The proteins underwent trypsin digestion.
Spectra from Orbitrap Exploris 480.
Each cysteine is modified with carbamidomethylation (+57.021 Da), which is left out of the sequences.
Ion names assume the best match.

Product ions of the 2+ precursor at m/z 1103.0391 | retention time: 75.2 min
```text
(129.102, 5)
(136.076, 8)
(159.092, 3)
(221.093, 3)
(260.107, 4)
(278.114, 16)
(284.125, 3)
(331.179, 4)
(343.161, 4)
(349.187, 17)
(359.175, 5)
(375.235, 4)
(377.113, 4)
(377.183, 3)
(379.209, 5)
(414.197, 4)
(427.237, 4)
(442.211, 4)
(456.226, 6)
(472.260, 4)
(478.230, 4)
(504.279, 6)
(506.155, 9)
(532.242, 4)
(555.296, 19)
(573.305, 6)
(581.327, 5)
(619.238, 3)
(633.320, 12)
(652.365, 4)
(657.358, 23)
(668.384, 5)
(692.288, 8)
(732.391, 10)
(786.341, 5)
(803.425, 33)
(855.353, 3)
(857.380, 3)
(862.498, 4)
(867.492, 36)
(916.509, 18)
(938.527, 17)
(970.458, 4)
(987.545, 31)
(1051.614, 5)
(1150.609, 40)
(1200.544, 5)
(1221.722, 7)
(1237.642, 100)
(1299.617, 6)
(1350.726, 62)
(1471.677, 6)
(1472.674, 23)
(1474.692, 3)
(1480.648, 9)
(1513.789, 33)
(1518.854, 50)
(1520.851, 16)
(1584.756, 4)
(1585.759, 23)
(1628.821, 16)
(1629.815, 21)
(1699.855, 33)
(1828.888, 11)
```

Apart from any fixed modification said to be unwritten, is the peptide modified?
None.

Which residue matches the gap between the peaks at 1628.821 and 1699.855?
The gap equals 71.034 and corresponds to alanine (A), which has a residue mass of 71.037.

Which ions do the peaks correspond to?
375.235 → y3 +LSR
504.279 → y4 +E
633.320 → y5 +E
732.391 → y6 +V
803.425 → y7 +A
916.509 → y8 +I
987.545 → y9 +A
1150.609 → y10 +Y
1237.642 → y11 +S
1350.726 → y12 +L
1513.789 → y13 +Y
1628.821 → y14 +D
1699.855 → y15 +A
1828.888 → y16 +E
221.093 → b2 +YG
278.114 → b3 +G
377.183 → b4 +V
692.288 → b7 +EAD
855.353 → b8 +Y
359.175 → b4-H2O
349.187 → a4
343.161 → GGVE internal
136.076 → immonium Y
1629.815 → y14 13C

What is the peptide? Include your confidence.
YGGVEADYLSYAIAVEELSR
Confidence: 99%
Probably mixed in: DNM[Oxidation]EILGDVTELAYEDFGR (2+, m/z 1102.00): b3 377.113, y3 379.209, b4 506.155, b5 619.238, y6 786.341, y7 857.380, y8 970.458, y11 1299.617, y13 1471.677, y14 1584.756